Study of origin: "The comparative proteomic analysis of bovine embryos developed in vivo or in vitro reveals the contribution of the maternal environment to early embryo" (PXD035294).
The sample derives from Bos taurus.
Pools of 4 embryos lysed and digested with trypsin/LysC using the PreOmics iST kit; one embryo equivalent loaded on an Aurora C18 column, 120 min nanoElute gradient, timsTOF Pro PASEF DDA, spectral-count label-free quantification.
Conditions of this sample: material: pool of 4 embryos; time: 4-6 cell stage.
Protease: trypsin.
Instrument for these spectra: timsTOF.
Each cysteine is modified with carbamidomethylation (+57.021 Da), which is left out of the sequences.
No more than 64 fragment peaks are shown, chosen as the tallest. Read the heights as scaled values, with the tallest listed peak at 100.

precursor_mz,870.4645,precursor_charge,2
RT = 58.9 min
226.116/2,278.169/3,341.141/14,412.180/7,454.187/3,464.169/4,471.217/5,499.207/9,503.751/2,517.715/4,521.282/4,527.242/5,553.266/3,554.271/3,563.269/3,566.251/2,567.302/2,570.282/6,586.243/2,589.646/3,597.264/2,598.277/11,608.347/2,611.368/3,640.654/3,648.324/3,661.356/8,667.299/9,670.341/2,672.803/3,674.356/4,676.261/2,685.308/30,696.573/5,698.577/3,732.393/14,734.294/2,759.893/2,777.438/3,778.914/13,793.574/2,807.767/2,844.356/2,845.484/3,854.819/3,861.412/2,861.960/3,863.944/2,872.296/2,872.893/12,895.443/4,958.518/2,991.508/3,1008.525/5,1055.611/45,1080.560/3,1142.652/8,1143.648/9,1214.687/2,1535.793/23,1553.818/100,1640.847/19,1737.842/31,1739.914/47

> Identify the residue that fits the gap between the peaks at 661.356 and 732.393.
The separation is 71.037, consistent with alanine (A) at residue mass 71.037.

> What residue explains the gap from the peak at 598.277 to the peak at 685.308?
The residue matching the gap of 87.031 is serine (S), residue mass 87.032.

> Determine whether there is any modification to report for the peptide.
None to report.

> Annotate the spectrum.
661.356,y6
732.393,y7
845.484,y8
1055.611,y10
1553.818,y15
1640.847,y16
527.242,b5
598.277,b6
685.308,b7
895.443,b9
1008.525,b10
1535.793,y15-18
667.299,b7-18
991.508,b10-17
570.282,a6
1739.914,precursor
226.116,internal PQ
341.141,internal PQD
412.180,internal PQDA
499.207,internal PQDAS

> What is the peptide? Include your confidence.
VSPQDASPLLANGTLTR
Probability: 99%
Alternatives: none

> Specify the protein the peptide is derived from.
Catenin delta 1 (CTNND1, A0ABI0NUK1), residues 46 to 62.